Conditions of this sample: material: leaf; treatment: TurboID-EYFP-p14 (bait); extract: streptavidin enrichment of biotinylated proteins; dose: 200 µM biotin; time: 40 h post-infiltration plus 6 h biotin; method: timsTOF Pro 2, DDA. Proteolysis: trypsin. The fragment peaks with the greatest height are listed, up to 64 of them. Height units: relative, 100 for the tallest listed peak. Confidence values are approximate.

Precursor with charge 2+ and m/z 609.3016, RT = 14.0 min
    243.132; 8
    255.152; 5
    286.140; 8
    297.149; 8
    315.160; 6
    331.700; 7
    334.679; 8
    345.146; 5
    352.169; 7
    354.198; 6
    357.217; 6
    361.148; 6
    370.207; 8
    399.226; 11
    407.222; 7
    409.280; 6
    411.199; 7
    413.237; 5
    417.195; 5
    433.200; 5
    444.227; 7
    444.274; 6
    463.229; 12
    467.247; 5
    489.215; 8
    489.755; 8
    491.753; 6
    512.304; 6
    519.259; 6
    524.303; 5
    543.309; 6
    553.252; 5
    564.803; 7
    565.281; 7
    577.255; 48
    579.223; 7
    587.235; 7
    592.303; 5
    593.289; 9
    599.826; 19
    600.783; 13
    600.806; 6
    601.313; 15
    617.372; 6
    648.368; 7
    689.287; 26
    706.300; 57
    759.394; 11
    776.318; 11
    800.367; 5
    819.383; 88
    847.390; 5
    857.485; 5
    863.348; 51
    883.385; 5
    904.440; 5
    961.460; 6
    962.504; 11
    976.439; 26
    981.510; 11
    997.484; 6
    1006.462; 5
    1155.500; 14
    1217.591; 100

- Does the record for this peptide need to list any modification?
  None to report.

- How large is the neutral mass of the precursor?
  1216.589 Da; that is (m/z − 1.00728) times 2.

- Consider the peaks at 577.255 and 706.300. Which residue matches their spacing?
  The difference is 129.045, which corresponds to glutamate (E), residue mass 129.043.

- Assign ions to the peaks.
  433.200 (y(3)+ +EER), 577.255 (y(5)+ +GS), 706.300 (y(6)+ +E), 819.383 (y(7)+ +L), 286.140 (b(3)+ +VGE), 399.226 (b(4)+ +I), 512.304 (b(5)+ +L), 345.146 (y(6)-NH3++), 600.783 (precursor-NH3++), 1217.591 (precursor+), 413.237 (internal GEIL)

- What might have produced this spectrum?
  1. VGEILEGSEER [0.99]